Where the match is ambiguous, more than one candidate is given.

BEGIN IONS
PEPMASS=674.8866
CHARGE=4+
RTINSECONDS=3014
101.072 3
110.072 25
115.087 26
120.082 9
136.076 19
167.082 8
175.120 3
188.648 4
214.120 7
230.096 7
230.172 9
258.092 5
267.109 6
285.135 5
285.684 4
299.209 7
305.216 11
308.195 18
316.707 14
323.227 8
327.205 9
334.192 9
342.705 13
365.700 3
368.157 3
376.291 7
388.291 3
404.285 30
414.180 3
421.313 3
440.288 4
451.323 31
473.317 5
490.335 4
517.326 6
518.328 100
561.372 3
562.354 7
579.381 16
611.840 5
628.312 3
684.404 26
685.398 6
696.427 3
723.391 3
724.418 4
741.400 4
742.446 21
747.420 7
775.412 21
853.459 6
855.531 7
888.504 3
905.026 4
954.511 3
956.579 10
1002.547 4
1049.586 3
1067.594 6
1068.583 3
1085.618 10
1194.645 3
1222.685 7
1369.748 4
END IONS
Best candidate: [TMTpro]-VNPC[Carbamidomethyl]IGGVILFHETLYQK[TMTpro] (0.99)
Modifications: a TMTpro tag on the N-terminus, carbamidomethylation on C4 and a TMTpro tag on K18
Calculated monoisotopic mass: 2695.5017 Da
Share of listed intensity explained: 66%
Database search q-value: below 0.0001
Observed mass: 2695.517 Da
Assignments:
101.072  imm. Q
110.072  imm. H
120.082  imm. F
136.076  imm. Y
214.120  int GGV
230.096  int PC[Carbamidomethyl]-CO
258.092  int PC[Carbamidomethyl]
267.109  int HE
285.135  int FH
305.216  tag ion
327.205  int IGGV
368.157  int HET
376.291  a1
404.285  b1
414.180  int FHE
451.323  y1
473.317  int VILF
490.335  a2
518.328  b2
561.372  y2-H2O
562.354  y2-NH3
579.381  y2
611.840  y7^2
742.446  y3
747.420  a4
775.412  b4
855.531  y4
888.504  b5
905.026  y13^2
956.579  y5
1002.547  b7
1085.618  y6
1222.685  y7
1369.748  y8

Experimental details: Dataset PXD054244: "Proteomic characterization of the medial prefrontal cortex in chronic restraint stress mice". The sample was prepared from Mus musculus. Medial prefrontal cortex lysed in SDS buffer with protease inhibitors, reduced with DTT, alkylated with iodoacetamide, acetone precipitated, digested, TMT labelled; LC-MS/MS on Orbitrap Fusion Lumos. The sample: material: medial prefrontal cortex. The protein sample was treated with trypsin for digestion. Instrument for these spectra: Orbitrap Fusion Lumos.